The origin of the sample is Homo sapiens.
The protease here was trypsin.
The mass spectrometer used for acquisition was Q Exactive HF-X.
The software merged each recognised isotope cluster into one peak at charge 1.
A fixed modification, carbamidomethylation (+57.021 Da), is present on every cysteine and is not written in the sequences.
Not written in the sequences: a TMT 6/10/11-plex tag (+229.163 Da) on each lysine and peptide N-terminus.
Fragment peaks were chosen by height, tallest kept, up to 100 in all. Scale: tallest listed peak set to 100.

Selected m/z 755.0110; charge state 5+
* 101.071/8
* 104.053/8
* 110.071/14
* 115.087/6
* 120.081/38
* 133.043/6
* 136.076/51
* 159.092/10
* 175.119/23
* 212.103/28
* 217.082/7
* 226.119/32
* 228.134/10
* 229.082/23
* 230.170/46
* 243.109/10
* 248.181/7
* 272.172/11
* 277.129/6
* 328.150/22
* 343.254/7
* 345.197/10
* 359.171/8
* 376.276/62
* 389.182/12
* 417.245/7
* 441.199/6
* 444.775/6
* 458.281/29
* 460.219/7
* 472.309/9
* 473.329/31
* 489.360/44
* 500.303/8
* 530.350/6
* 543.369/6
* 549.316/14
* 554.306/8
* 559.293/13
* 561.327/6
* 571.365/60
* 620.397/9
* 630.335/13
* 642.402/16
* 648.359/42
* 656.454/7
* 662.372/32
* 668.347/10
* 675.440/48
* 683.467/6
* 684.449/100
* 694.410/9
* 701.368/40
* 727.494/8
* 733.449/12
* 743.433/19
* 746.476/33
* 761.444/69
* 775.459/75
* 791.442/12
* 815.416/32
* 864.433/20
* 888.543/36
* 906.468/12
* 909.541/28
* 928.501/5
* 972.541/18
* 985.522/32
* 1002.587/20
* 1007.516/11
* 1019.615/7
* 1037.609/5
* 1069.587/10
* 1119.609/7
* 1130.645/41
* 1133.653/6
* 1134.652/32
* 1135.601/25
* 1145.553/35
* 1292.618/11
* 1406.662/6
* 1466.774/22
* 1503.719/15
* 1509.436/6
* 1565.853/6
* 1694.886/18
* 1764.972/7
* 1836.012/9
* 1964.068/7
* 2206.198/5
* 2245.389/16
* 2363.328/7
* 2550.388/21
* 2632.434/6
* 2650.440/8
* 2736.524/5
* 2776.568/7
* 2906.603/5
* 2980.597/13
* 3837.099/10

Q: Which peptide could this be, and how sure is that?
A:
  DVDAAYMNKVELQAKADTLTDEINFLR [firm]

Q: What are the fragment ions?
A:
mz,ion
136.08,immonium Y
230.17,cleaved tag
701.37,b5
120.08,immonium F
175.12,y1
1466.77,b9
2550.39,b17
864.43,b6
1694.89,b11
549.32,y4
630.34,b4
2980.60,b21
559.29,b3
906.47,y7
791.44,y6
1007.52,y8
345.20,b1
1836.01,y14
104.05,immonium M
101.07,immonium Q
2776.57,y20
1764.97,y13
1964.07,y15
1565.85,b10
2206.20,y17